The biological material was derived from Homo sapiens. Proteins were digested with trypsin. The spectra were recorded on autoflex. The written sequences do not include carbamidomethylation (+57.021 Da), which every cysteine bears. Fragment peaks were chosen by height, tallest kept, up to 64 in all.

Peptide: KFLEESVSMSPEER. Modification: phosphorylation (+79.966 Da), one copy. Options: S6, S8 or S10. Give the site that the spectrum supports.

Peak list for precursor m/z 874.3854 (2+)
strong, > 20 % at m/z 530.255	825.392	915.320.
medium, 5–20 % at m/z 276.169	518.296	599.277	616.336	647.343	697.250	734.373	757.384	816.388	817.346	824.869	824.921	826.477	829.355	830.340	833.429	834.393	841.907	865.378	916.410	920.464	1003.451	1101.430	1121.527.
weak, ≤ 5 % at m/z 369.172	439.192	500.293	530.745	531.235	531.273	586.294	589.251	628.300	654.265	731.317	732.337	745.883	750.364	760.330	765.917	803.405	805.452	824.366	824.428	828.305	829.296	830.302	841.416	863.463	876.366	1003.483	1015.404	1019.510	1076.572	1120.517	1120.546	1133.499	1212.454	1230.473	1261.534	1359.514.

The site is S10, that is, KFLEESVSMS(+79.97)PEER. Looking at y5 at 697.250, y6 at 828.305 and b8 at 920.464, the match is with S10, not with S8. It is S10, and not S6, that fits b6 at 734.373, b7 at 833.429 and y7 at 915.320.

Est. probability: 99%
Ion assignments: 276.17 -> b2, 500.29 -> b4-H2O, 518.30 -> b4, 530.26 -> y4, 599.28 -> y5-H3PO4, 647.34 -> b5, 697.25 -> y5, 734.37 -> b6, 817.35 -> y7-H3PO4, 825.39 -> p-H3PO4++, 828.31 -> y6, 833.43 -> b7, 865.38 -> p-H2O++, 915.32 -> y7, 916.41 -> y8-H3PO4, 920.46 -> b8, 1003.45 -> y9-H3PO4, 1101.43 -> y9, 1120.55 -> b10-H3PO4, 1212.45 -> y10-H2O, 1230.47 -> y10, 1261.53 -> y11-H3PO4, 1359.51 -> y11